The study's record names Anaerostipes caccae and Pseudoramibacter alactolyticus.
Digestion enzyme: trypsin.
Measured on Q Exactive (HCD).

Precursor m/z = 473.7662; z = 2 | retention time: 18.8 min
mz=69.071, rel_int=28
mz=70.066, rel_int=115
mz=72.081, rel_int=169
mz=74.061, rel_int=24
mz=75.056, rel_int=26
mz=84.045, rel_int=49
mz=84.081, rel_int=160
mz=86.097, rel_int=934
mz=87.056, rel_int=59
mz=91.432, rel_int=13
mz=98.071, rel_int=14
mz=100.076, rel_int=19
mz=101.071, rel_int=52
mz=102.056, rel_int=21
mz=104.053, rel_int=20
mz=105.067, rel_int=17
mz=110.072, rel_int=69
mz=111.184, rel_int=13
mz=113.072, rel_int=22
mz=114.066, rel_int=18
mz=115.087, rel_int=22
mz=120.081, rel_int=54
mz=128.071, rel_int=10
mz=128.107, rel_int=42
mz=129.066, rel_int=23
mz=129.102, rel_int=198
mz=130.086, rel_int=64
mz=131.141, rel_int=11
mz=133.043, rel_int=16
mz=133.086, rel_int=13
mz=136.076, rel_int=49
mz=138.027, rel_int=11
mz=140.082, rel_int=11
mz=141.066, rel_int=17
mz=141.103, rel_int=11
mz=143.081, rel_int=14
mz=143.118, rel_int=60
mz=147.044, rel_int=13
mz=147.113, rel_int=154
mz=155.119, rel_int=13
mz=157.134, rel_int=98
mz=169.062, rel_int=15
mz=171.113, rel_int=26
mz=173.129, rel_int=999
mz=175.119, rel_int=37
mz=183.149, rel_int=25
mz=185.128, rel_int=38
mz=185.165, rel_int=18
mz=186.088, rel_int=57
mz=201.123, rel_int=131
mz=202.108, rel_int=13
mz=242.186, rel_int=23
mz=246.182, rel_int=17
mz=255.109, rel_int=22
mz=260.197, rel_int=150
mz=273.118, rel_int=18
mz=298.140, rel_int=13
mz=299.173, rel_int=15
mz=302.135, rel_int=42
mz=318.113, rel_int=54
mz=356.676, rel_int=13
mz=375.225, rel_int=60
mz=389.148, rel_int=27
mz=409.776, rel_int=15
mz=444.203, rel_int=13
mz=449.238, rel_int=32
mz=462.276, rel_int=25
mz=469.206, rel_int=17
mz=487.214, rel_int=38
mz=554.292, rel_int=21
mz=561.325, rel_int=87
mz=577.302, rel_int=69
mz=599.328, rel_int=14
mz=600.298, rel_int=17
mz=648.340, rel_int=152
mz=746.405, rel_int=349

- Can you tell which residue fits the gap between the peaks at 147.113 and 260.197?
  A residue mass of 113.084, that of leucine or isoleucine (L/I), matches the observed gap of 113.084.

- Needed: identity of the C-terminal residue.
  The residue is lysine (K).

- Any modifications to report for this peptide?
  No modification to report.

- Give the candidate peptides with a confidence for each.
  SIGQSVDIK
Confidence in the match: strong, 95%

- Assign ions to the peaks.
  72.081 Imm-V; 84.045 Imm-Q-NH3; 84.081 Imm-K-NH3; 86.097 Imm-L/I; 101.071 Imm-Q; 129.102 y1-H2O; 130.086 y1-NH3; 143.118 internal IG-CO; 147.113 y1; 171.113 internal IG; 173.129 a2; 186.088 internal GQ; 201.123 b2; 242.186 y2-H2O; 255.109 internal GQS-H2O; 260.197 y2; 273.118 internal GQS; 299.173 internal IGQ; 302.135 internal SVD; 375.225 y3; 554.292 b6-H2O; 561.325 y5; 746.405 y7

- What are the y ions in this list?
  y1, y2, y3, y5 and y7.

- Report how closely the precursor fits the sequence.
  Against the calculated m/z of 473.7638, the error is +5.0 ppm.